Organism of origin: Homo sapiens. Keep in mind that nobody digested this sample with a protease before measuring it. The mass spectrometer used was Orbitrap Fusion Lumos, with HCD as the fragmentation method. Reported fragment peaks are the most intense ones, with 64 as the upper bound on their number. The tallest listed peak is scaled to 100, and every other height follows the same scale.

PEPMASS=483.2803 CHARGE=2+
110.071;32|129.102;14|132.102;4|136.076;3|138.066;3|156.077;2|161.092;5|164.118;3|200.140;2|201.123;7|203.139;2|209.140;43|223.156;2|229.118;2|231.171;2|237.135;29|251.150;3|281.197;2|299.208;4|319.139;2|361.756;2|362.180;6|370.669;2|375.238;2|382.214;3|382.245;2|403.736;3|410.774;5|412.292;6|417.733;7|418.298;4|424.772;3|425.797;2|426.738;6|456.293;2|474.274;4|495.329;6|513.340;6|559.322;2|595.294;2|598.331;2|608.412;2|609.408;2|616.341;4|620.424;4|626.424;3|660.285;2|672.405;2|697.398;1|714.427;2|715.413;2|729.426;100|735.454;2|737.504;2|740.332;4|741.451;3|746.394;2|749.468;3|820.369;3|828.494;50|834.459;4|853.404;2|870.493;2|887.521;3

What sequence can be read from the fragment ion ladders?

With a charge of 2+, the precursor at m/z 483.2803 amounts to 964.546 Da as a neutral molecule.

Here is the y series, read from the C-terminus and starting from water plus a proton (19.018):
y1 132.102: +113.084 = L/I
y2 203.139: +71.037 = A
y? 559.322: +356.183 = a stretch of undetermined residues
y? 672.405: +113.083 = L/I
y? 729.426: +57.021 = G
y? 828.494: +99.068 = V
Remaining mass between the last y ion and MH+: 137.06 = H

b series, read from the N-terminus, starting from a proton (1.007):
b2 237.135: +236.128 = a gap, perhaps H + V
b? 834.459: +597.324 = a stretch of undetermined residues
Delta (MH+ - H2O - last b): 113.08 = L/I

Reading, N- to C-terminus: HVGL(356.183 Da)AL (unresolved stretches are given as masses). Mass does not tell L from I, so L stands for either.

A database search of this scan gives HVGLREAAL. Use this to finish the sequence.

REA weighs 356.181, for the gap of 356.183.
Calculated mass 964.545 Da; observed 964.546 Da.

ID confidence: confident
Ion assignments:
  110.071 imm(H)
  132.102 y1
  203.139 y2
  209.140 a2
  237.135 b2
  382.214 b7^2
  417.733 b8^2
  474.274 prec-18^2
  559.322 y5
  672.405 y6
  729.426 y7
  746.394 b7-17
  828.494 y8
  834.459 b8